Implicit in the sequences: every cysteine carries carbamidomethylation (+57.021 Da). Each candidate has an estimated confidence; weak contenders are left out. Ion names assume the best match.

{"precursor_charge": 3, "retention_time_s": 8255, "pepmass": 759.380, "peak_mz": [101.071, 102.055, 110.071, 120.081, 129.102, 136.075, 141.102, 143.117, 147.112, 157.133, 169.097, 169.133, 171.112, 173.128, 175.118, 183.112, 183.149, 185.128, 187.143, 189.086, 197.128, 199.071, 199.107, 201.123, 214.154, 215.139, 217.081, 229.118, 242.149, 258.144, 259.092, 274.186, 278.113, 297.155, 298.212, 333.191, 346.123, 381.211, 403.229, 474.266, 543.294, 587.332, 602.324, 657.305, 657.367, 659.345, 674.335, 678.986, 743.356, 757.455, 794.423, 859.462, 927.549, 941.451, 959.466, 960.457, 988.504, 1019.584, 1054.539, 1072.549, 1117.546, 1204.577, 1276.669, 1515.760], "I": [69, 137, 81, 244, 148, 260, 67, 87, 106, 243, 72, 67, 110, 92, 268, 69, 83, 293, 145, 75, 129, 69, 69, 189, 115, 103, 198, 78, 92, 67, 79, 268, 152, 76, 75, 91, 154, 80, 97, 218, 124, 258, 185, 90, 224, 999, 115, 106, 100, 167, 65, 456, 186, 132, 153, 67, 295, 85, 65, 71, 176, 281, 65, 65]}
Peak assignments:
101.071: Q immonium
102.055: E immonium
143.117: internal-LG-28
157.133: a2
171.112: internal-LG
173.128: internal-IS-28
175.118: y1
183.112: internal-IS-18
185.128: b2
187.143: internal-TI-28
189.086: internal-SE-28
197.128: internal-TI-18
199.071: internal-SE-18
199.107: internal-PT
201.123: internal-IS
215.139: internal-TI
217.081: internal-SE
229.118: internal-EV
258.144: internal-VTG
259.092: internal-EE
274.186: y2
298.212: b3
346.123: internal-SEE
403.229: y3
474.266: y4
543.294: b6
602.324: y5
657.305: internal-PTISEE
659.345: y6
674.335: b7
743.356: b8-18
859.462: y8
941.451: b10-18
959.466: b10
988.504: y9
1054.539: b11-18
1072.549: b11
1117.546: y10
1204.577: y11
1515.760: y14
First choice: ALLGGMMSPTISEEVTGQAEVR
Posterior probability: 0.99
Not ruled out: none
Mods: none
Monoisotopic mass: 2275.1188 Da
Explained intensity: 69%
Backbone bonds with an ion: 16 of 21
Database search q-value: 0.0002

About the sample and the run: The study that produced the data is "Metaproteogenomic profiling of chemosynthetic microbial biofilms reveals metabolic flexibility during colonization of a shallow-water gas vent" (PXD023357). Sample details: organism: microbial mat metagenome (Epsilon- and Gammaproteobacteria); material: filamentous microbial biofilm; setting: shallow-water marine gas vent, about 3 m depth; extract: total protein, Laemmli buffer and urea, in-gel trypsin digest; method: label-free nanoLC-MS/MS, C18, Q Exactive HF, data-dependent acquisition. Proteins were cut into peptides with trypsin.